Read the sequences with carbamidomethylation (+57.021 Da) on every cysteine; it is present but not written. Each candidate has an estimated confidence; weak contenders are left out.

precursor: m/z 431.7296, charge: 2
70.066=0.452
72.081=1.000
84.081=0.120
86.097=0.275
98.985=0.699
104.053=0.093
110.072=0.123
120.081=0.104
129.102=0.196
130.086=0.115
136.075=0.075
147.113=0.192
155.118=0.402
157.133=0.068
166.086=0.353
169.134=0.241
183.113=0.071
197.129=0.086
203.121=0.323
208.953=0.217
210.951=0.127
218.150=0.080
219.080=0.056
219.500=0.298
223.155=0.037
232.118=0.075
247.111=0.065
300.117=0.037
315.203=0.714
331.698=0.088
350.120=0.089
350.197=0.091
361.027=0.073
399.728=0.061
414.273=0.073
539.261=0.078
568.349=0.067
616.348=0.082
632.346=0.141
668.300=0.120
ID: VM(+15.99)AMVPAK - medium; VMAM(+15.99)VPAK - very low
Observed mass: 861.445 Da
Assignments for the first candidate: 70.066 (immonium P) | 72.081 (immonium V) | 84.081 (immonium K-NH3) | 104.053 (immonium M) | 129.102 (y1-H2O) | 130.086 (y1-NH3) | 147.113 (y1) | 183.113 (b2-CH4SO) | 218.150 (y2) | 247.111 (b2) | 315.203 (y3) | 350.120 (M(+15.99)AM internal) | 399.728 (p-CH4SO++) | 414.273 (y4) | 616.348 (y6)

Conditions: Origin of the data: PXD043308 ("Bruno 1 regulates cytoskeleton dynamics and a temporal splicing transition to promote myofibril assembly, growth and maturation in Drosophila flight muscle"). Species of origin: Drosophila melanogaster. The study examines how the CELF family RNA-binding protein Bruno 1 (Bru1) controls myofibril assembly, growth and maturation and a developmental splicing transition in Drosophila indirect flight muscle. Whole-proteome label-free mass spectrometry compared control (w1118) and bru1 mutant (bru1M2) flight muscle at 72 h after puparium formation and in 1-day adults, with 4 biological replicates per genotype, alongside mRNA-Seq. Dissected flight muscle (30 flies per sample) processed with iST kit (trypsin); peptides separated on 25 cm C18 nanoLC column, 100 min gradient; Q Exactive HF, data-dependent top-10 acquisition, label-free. Sample details: material: flight muscle. Protein digestion was performed with trypsin. Precursors were fragmented using HCD; instrument: Q Exactive HF.